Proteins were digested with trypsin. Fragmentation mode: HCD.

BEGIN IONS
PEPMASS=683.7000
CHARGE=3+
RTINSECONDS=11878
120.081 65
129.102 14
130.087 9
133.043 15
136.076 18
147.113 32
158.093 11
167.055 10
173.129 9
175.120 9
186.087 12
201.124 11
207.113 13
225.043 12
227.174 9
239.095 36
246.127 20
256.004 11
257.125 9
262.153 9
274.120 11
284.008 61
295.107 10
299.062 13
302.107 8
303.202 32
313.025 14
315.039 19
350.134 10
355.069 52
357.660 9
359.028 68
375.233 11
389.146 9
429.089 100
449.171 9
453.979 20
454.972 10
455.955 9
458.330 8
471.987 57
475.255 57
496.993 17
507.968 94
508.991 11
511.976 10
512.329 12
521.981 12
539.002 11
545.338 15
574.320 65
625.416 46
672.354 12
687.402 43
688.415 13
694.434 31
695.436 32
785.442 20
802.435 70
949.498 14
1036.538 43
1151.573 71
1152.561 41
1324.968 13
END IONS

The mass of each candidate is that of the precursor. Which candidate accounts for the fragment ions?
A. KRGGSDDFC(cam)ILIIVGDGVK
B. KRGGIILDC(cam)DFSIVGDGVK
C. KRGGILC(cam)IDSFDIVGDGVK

C (KRGGILC(cam)IDSFDIVGDGVK).

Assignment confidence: confident
Labelled peaks:
immonium F: 120.081
y1-H2O: 129.102
y1-NH3: 130.087
immonium C(cam): 133.043
y1: 147.113
y3: 303.202
int(DSF): 350.134
y5: 475.255
b5: 512.329
y6: 574.320
b6: 625.416
y7: 687.402
b7: 785.442
y8: 802.435
y9: 949.498
y10: 1036.538
y11: 1151.573